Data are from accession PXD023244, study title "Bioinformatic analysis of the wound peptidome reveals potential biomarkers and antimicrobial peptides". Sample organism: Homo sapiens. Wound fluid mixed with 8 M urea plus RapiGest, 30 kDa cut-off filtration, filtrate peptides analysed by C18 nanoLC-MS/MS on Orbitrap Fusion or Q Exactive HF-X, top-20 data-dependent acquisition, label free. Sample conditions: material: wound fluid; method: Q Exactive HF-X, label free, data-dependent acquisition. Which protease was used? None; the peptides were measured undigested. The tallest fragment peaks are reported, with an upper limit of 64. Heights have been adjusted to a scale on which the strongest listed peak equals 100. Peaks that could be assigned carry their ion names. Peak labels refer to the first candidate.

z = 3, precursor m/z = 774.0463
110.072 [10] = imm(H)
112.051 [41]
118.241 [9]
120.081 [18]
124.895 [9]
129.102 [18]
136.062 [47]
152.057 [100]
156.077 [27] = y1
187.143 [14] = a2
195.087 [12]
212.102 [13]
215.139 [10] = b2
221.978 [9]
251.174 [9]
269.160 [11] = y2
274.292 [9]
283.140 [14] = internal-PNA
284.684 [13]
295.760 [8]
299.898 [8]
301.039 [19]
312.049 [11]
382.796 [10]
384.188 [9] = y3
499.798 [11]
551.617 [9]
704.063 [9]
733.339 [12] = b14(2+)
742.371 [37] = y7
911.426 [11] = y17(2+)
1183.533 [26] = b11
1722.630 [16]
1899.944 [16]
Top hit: LTNAVAHVDDM(ox)PNALSALSDLH [probable]
Formula: C98H158N28O35S
Monoisotopic mass: 2319.1165 Da
Precursor mass error: +0.2 ppm
Intensity explained: 30%
Bond coverage: 8 of 21
Order taken from the database: L1-T2, N3-V5, A6-M11, P12-A14, S16-S19